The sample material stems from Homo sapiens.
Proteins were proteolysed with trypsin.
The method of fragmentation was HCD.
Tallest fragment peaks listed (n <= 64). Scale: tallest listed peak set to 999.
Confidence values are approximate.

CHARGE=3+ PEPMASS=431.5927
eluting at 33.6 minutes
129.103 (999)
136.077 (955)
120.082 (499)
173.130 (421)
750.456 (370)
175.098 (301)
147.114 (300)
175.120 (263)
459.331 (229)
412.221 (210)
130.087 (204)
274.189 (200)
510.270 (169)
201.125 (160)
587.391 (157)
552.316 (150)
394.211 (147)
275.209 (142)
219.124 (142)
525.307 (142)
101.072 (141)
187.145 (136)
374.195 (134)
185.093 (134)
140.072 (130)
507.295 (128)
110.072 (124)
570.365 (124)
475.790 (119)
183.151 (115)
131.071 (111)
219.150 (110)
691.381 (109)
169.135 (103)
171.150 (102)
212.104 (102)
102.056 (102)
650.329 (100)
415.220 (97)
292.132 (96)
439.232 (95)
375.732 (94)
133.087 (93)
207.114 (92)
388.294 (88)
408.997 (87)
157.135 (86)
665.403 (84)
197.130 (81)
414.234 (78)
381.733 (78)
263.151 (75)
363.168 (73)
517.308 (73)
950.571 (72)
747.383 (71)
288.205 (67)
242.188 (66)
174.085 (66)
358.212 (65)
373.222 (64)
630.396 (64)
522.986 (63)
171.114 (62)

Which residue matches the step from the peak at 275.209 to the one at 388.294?
Gap 113.085: leucine or isoleucine (L/I), residue mass 113.084.

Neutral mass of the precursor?
1291.756 Da, i.e. (m/z − 1.00728) × 3.

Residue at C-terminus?
Lysine, symbol K.

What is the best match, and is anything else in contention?
QTLSIYQALKK
Certainty: 0.99

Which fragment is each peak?
147.114 is y1 | 275.209 is y2 | 388.294 is y3 | 459.331 is y4 | 587.391 is y5 | 750.456 is y6 | 375.732 is y6^2 | 950.571 is y8 | 475.790 is y8^2 | 129.103 is y1-18 | 130.087 is y1-17 | 570.365 is y5-17 | 212.104 is b2-18 | 412.221 is b4-18 | 525.307 is b5-18 | 101.072 is a1 | 363.168 is int YQA | 136.077 is imm Y